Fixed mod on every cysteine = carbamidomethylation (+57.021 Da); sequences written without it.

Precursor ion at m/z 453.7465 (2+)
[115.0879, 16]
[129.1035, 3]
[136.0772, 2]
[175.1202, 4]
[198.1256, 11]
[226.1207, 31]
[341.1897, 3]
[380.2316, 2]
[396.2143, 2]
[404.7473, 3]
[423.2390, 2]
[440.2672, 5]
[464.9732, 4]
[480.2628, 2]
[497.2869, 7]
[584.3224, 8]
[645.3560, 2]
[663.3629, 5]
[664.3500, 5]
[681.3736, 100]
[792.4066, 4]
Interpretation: PQPSGPPAR (confidence 99%)
Matched intensity: 86%; Backbone bonds with an ion: 5 of 8; Species: Homo sapiens; Precursor neutral mass: 905.478 Da; Order taken from the database: P1-Q2, P6-A8
Peak identities:
[115.0879, 16] = ?
[129.1035, 3] = ?
[136.0772, 2] = ?
[175.1202, 4] = y1
[198.1256, 11] = a2
[226.1207, 31] = b2
[341.1897, 3] = y7^2+
[380.2316, 2] = ?
[396.2143, 2] = y8-H2O^2+
[404.7473, 3] = ?
[423.2390, 2] = y4-NH3
[440.2672, 5] = y4
[464.9732, 4] = ?
[480.2628, 2] = y5-NH3
[497.2869, 7] = y5
[584.3224, 8] = y6
[645.3560, 2] = ?
[663.3629, 5] = y7-H2O
[664.3500, 5] = y7-NH3
[681.3736, 100] = y7
[792.4066, 4] = y8-NH3

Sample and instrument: Sample: Homo sapiens. The experiment used HCD for fragmentation.